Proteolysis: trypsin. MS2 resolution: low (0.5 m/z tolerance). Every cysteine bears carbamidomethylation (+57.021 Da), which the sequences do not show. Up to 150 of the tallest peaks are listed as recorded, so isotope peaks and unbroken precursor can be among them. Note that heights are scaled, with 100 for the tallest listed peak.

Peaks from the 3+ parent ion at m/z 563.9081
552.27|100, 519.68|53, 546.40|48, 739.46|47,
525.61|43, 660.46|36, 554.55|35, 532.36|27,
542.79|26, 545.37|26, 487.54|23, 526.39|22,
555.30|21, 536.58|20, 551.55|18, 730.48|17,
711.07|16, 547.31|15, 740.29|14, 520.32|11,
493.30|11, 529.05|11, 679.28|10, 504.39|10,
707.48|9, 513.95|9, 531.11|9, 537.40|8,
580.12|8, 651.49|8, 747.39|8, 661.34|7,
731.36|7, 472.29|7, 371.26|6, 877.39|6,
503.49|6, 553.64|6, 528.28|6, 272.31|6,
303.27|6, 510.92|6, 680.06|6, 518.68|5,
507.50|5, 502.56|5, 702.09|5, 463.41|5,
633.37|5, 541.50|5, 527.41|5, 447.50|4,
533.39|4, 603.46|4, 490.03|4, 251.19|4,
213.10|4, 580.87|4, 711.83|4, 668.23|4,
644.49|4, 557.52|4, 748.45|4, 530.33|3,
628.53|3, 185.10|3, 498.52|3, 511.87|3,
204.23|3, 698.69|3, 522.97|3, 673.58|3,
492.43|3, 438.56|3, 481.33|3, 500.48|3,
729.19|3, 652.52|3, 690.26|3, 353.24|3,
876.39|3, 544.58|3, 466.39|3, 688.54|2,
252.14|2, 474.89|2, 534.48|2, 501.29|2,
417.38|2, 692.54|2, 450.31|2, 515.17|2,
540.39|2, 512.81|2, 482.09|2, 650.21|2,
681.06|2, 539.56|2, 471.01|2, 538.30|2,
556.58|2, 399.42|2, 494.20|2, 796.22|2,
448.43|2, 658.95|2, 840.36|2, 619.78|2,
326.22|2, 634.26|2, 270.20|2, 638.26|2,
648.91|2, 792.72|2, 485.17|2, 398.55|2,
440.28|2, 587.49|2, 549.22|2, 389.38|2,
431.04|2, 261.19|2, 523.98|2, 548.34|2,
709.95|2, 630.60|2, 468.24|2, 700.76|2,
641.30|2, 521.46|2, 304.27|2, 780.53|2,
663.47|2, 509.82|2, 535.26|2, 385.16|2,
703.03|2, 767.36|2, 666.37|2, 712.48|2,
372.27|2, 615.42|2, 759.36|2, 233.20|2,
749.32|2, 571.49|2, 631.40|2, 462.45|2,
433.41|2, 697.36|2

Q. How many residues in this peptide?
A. The peptide is 15 residues long.

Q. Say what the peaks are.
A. 532.36: y4, 633.37: y5, 747.39: y7, 660.46: y11^2, 711.07: y12^2, 739.46: y13^2, 493.30: y13^3, 525.61: y14^3, 213.10: b2, 270.20: b3, 531.11: b5, 668.23: b6, 796.22: b7, 529.05: b10^2, 520.32: b10-H2O^2, 730.48: y13-H2O^2 or y7-NH3, 533.39: y4 13C, 634.26: y5 13C, 748.45: y7 13C

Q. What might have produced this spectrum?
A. DPGTCHQM(+15.99)GGTM(+15.99)IPR [99%]

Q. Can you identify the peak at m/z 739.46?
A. Identity of m/z 739.46: y13^2 - the last 13 residues (GTCHQMGGTMIPR), charge 2+.